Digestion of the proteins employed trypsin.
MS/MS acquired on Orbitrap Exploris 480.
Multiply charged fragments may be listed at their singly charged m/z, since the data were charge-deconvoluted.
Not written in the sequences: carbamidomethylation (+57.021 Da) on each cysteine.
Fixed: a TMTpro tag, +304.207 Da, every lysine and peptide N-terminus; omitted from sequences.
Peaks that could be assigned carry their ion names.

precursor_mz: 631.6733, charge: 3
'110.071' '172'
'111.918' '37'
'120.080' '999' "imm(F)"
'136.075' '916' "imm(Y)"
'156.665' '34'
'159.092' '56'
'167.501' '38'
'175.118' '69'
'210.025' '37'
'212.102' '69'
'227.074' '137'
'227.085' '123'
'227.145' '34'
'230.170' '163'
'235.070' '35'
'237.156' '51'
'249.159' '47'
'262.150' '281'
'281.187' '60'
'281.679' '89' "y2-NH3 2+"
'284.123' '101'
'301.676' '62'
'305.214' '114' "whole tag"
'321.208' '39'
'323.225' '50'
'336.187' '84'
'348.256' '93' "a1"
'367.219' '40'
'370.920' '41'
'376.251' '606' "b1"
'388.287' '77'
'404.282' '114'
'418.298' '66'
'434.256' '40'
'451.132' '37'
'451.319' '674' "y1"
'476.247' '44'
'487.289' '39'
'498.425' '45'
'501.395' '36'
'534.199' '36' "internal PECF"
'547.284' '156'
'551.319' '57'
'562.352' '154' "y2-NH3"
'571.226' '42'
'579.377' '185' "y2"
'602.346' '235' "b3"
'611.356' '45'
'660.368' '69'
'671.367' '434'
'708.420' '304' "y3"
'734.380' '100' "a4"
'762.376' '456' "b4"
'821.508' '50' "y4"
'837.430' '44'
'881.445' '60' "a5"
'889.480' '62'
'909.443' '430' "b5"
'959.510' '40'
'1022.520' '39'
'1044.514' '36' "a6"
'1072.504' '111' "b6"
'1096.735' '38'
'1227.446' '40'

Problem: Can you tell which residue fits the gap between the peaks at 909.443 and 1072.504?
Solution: The two peaks differ by 163.061; this matches tyrosine (Y), residue mass 163.063.

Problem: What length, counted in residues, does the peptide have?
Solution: It contains 10 residues.

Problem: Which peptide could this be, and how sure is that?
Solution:
1. APECFYIEQK 0.99

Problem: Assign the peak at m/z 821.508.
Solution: What appears at m/z 821.508 is y4, namely the last 4 residues (IEQK), charge 1+.

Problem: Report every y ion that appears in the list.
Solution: y1, y2, y3 and y4.

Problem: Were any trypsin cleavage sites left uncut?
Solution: No, none.